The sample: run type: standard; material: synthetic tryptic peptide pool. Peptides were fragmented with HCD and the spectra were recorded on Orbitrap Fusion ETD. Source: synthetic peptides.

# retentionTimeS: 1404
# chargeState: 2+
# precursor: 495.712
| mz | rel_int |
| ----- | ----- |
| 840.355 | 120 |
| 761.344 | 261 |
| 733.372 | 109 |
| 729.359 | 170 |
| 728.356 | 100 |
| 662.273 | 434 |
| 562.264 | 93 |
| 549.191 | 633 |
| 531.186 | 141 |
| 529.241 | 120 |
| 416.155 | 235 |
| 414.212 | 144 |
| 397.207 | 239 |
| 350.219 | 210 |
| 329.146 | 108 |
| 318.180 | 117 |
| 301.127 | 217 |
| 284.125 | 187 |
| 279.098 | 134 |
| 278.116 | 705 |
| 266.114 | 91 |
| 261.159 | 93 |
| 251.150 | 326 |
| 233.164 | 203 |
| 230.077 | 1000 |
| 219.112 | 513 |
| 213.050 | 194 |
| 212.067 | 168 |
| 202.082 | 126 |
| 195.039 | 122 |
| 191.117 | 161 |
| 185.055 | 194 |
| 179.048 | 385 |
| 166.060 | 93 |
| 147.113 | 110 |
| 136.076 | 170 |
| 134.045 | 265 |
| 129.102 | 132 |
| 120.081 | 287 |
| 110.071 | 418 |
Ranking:
* DNVIHYDD - very high, 99%
Mods: none; Chemical formula: C42H59N11O17; Explained intensity: 58%; Cleavages seen: 4 of 7; Cleavage: one end was not made by the enzyme
Annotation: {"y_1": 134.045, "y_4": 549.191, "y_5": 662.273, "y_6": 761.344, "b_2": 230.077, "b_3": 329.146, "y_4-H2O": 531.186, "b_2-H2O": 212.067, "b_2-NH3": 213.050, "b_5-NH3": 562.264, "b_7-NH3": 840.355, "a_2": 202.082, "internal IH": 251.150, "internal YD": 279.098, "internal HY": 301.127, "internal VIH": 350.219, "internal IHY": 414.212, "internal HYD": 416.155, "internal IHYD": 529.241, "imm(H)": 110.071, "imm(Y)": 136.076}